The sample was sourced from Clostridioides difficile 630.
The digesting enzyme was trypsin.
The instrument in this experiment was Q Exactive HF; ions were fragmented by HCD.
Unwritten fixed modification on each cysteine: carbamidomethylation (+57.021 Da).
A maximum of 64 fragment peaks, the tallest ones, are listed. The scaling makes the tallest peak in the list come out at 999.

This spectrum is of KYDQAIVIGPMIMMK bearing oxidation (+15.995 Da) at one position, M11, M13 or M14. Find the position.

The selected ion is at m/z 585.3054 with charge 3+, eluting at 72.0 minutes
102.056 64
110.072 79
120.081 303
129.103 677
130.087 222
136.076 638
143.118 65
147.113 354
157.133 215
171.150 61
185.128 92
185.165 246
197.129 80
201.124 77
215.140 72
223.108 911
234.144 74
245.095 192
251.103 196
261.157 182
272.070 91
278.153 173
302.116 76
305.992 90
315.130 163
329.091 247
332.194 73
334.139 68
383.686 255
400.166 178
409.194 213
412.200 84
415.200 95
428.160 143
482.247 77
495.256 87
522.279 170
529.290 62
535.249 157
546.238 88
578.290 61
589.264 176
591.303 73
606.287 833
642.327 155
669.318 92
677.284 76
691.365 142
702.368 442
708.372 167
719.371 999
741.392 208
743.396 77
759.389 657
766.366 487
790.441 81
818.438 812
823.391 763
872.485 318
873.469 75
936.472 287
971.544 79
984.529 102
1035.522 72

The evidence from y(3) at 409.194 and y(4) at 522.279 fits M11 and not M13. There is a fit between y(2) at 278.153, y(3) at 409.194 and y(4) at 522.279 and M11, and none between y(2) at 278.153, y(3) at 409.194 and y(4) at 522.279 and M14. The modified residue is M11: KYDQAIVIGPM[+15.9949]IMMK.

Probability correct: 0.99
Interpreted peaks: 129.103 is y(1)-18; 130.087 is y(1)-17; 136.076 is Y immonium; 147.113 is y(1); 157.133 is AI-28 internal; 185.128 is AI internal; 245.095 is PM[+15.9949] internal; 278.153 is y(2); 302.116 is GPM[+15.9949] internal; 315.130 is DQA internal; 383.686 is y(6)^2+; 409.194 is y(3); 412.200 is y(7)^2+; 415.200 is IGPM[+15.9949] internal; 522.279 is y(4); 535.249 is b(4); 578.290 is a(5); 589.264 is b(5)-17; 606.287 is b(5); 669.318 is y(5); 702.368 is y(6)-64; 719.371 is b(6); 759.389 is y(7)-64; 766.366 is y(6); 790.441 is a(7); 818.438 is b(7); 823.391 is y(7); 936.472 is y(8); 971.544 is y(9)-64